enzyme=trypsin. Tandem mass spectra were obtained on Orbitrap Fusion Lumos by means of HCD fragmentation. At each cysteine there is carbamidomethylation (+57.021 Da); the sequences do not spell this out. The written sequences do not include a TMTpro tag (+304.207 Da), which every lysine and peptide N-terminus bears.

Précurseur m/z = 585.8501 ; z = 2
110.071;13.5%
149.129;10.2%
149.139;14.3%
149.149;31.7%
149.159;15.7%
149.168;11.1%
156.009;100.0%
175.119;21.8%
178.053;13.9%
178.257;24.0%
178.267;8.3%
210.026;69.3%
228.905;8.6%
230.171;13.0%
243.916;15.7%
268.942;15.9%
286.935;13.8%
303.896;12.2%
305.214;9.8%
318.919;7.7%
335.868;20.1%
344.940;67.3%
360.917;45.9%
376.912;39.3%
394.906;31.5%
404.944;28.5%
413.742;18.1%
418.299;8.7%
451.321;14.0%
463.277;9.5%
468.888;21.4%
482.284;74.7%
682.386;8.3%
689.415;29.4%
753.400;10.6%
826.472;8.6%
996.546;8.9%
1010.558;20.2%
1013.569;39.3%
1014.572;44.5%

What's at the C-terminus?
Arginine (R).

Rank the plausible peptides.
IGVDHVAR
Probability: 0.95

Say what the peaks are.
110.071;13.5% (immonium H)
149.129;10.2% (n/a)
149.139;14.3% (n/a)
149.149;31.7% (n/a)
149.159;15.7% (n/a)
149.168;11.1% (n/a)
156.009;100.0% (n/a)
175.119;21.8% (y1)
178.053;13.9% (n/a)
178.257;24.0% (n/a)
178.267;8.3% (n/a)
210.026;69.3% (n/a)
228.905;8.6% (n/a)
230.171;13.0% (n/a)
243.916;15.7% (n/a)
268.942;15.9% (n/a)
286.935;13.8% (n/a)
303.896;12.2% (n/a)
305.214;9.8% (whole tag)
318.919;7.7% (n/a)
335.868;20.1% (n/a)
344.940;67.3% (n/a)
360.917;45.9% (n/a)
376.912;39.3% (n/a)
394.906;31.5% (n/a)
404.944;28.5% (n/a)
413.742;18.1% (b5(2+))
418.299;8.7% (b1)
451.321;14.0% (n/a)
463.277;9.5% (b6(2+))
468.888;21.4% (n/a)
482.284;74.7% (y4)
682.386;8.3% (n/a)
689.415;29.4% (b4)
753.400;10.6% (y7)
826.472;8.6% (b5)
996.546;8.9% (n/a)
1010.558;20.2% (n/a)
1013.569;39.3% (n/a)
1014.572;44.5% (n/a)

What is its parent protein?
COP9 signalosome complex subunit 6 (Cops6, O88545), residues 195 to 202.

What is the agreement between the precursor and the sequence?
Theoretical m/z 585.8493; mass error +1.3 ppm.

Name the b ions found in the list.
b1, b4, b5 and b6.